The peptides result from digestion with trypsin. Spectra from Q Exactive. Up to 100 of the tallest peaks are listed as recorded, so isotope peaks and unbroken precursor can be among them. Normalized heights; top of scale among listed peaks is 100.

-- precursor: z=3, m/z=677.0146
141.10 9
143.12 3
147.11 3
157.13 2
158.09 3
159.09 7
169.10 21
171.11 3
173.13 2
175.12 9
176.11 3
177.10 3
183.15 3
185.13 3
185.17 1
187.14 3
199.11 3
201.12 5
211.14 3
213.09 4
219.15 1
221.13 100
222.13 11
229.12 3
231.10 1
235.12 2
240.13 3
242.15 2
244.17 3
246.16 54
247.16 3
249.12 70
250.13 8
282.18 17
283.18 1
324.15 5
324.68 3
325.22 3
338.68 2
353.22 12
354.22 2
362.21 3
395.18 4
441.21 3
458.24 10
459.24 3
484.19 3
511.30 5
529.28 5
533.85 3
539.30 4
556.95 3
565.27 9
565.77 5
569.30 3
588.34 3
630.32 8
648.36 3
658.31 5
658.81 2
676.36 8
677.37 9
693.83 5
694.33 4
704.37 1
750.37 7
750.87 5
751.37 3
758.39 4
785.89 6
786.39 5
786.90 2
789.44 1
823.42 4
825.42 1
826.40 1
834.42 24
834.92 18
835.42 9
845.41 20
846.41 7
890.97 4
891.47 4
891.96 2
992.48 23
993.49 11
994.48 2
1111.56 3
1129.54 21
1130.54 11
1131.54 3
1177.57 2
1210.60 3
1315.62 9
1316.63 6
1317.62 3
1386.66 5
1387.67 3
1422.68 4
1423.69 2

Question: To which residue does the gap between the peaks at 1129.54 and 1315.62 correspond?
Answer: The residue matching the gap of 186.08 is tryptophan (W), residue mass 186.08.

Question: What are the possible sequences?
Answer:
#1 TFLPALAWHFSQTAPDAR	near certain, 99%

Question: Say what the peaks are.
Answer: 175.12 = y(1) | 246.16 = y(2) | 458.24 = y(4) | 529.28 = y(5) | 630.32 = y(6) | 758.39 = y(7) | 845.41 = y(8) | 992.48 = y(9) | 1129.54 = y(10) | 565.27 = y(10)^2+ | 1315.62 = y(11) | 658.31 = y(11)^2+ | 1386.66 = y(12) | 693.83 = y(12)^2+ | 750.37 = y(13)^2+ | 785.89 = y(14)^2+ | 834.42 = y(15)^2+ | 890.97 = y(16)^2+ | 249.12 = b(2) | 362.21 = b(3) | 158.09 = y(1)-NH3 | 441.21 = y(4)-NH3 | 825.42 = y(15)-H2O^2+ | 221.13 = a(2) | 141.10 = internal-PA-CO | 157.13 = internal-AL-CO | 169.10 = internal-PA | 183.15 = internal-LP-CO | 185.13 = internal-AL | 211.14 = internal-LP | 213.09 = internal-PD | 282.18 = internal-LPA | 324.15 = internal-WH | 353.22 = internal-PALA | 395.18 = internal-AWH | 539.30 = internal-PALAW | 676.36 = internal-PALAWH | 159.09 = immonium W | 222.13 = a(2) 13C | 247.16 = y(2) 13C | 250.13 = b(2) 13C | 283.18 = internal-LPA 13C | 354.22 = internal-PALA 13C | 459.24 = y(4) 13C | 565.77 = y(10)^2+ 13C | 658.81 = y(11)^2+ 13C | 694.33 = y(12)^2+ 13C | 750.87 = y(13)^2+ 13C | 751.37 = y(13)^2+ 13C2 | 786.39 = y(14)^2+ 13C | 786.90 = y(14)^2+ 13C2 | 834.92 = y(15)^2+ 13C | 835.42 = y(15)^2+ 13C2 | 846.41 = y(8) 13C | 891.47 = y(16)^2+ 13C | 891.96 = y(16)^2+ 13C2 | 993.49 = y(9) 13C | 994.48 = y(9) 13C2 | 1130.54 = y(10) 13C | 1131.54 = y(10) 13C2 | 1387.67 = y(12) 13C